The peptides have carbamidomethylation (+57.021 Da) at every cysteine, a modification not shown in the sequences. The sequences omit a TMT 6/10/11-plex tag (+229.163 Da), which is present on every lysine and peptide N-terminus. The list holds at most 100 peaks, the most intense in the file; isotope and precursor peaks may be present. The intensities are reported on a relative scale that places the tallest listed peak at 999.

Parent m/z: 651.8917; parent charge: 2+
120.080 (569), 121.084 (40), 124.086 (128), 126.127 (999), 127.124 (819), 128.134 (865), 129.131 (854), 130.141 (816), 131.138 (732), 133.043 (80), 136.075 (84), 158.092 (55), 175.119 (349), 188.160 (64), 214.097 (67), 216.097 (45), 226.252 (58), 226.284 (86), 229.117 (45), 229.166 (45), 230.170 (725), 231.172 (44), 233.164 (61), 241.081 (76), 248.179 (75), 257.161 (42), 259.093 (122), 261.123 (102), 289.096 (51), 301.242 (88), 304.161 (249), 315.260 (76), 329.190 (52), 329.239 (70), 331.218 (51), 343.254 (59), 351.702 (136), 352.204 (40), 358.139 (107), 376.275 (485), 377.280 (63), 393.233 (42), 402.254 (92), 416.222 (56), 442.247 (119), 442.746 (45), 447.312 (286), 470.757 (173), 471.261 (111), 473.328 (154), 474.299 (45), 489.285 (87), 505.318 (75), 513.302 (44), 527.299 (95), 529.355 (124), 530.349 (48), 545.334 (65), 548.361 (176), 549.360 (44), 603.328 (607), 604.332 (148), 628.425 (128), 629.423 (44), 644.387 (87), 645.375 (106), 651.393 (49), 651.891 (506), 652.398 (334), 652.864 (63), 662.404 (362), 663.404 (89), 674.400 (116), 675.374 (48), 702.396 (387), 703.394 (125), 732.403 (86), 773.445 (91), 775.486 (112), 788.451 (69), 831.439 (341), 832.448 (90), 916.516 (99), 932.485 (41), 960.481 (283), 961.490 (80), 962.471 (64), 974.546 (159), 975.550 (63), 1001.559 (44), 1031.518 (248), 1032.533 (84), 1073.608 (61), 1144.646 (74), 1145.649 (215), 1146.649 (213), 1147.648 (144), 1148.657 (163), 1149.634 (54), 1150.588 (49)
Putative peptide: VSLVCQIVR
Certainty: 90%
Elemental formula: C54[13C]4H104N15[15N]O15S | Calculated mass: 1301.7692 Da | Mass error: -0.3 ppm | Intensity explained: 46% | From protein: Dedicator of cytokinesis protein 5 (DOCK5, Q9H7D0) | Residues whose order the peaks leave open: S2-L3, I7-V8
Fragment ions: 175.119 y1; 675.374 y5; 974.546 y8; 329.239 b1; 529.355 b3; 628.425 b4; 788.451 b5; 916.516 b6; 158.092 y1-NH3; 257.161 y2-NH3; 301.242 a1; 651.891 p 2+; 133.043 Imm-C(cam); 230.170 intact tag; 126.127 tag reporter; 127.124 tag reporter; 128.134 tag reporter; 129.131 tag reporter; 130.141 tag reporter; 131.138 tag reporter; 231.172 intact tag isotope; 629.423 b4 isotope; 652.398 p 2+ isotope; 975.550 y8 isotope

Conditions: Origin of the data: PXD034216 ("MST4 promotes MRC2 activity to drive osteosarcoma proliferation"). Organism: Homo sapiens. Conditions of this sample: strain: SaOS-2; material: osteosarcoma cells; tmt mix: MST4 overexpression and empty vector control, three replicates each. The protease used was trypsin. The mass spectrometer used was Orbitrap Fusion, with HCD as the fragmentation method.